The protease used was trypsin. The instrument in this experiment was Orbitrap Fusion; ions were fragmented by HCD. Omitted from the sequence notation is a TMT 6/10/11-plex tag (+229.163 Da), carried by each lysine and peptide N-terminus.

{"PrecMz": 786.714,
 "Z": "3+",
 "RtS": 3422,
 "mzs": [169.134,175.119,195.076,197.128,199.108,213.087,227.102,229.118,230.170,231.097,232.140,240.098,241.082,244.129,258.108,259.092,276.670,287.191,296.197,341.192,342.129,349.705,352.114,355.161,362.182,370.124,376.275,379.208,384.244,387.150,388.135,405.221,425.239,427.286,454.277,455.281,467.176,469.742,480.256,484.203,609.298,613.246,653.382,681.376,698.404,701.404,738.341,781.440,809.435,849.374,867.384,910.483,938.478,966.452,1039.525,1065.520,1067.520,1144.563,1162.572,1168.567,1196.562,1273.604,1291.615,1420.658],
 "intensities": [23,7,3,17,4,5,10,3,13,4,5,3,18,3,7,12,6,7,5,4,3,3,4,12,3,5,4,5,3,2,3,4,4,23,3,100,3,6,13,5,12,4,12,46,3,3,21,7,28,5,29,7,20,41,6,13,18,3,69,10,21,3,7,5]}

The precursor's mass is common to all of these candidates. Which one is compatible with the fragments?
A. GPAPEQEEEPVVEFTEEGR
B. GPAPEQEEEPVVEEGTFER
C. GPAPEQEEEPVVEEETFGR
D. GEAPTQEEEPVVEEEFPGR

(C)
b and y ions with a match: 17 for A, 17 for B, 20 for C and 3 for D.

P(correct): 0.99
Fragment matches:
169.134 → int PV-CO
175.119 → y1
197.128 → int PV
199.108 → int PE-CO
213.087 → int ET-H2O
227.102 → int PE
229.118 → int VE
230.170 → whole tag
231.097 → int ET
232.140 → y2
240.098 → int EQ-H2O
241.082 → int EE-H2O
258.108 → int EQ
259.092 → int EE
287.191 → b1
296.197 → int PVV
355.161 → int PEQ
362.182 → y3-NH3
370.124 → int EEE-H2O
379.208 → y3
384.244 → b2
387.150 → int EQE
388.135 → int EEE
425.239 → int EPVV
427.286 → a3
455.281 → b3
480.256 → y4
484.203 → int PEQE
609.298 → y5
613.246 → int PEQEE
653.382 → a5
681.376 → b5
738.341 → y6
781.440 → a6
809.435 → b6
849.374 → y7-H2O
867.384 → y7
910.483 → a7
938.478 → b7
966.452 → y8
1039.525 → a8
1065.520 → y9
1067.520 → b8
1144.563 → y10-H2O
1162.572 → y10
1168.567 → a9
1196.562 → b9
1273.604 → y11-H2O
1291.615 → y11
1420.658 → y12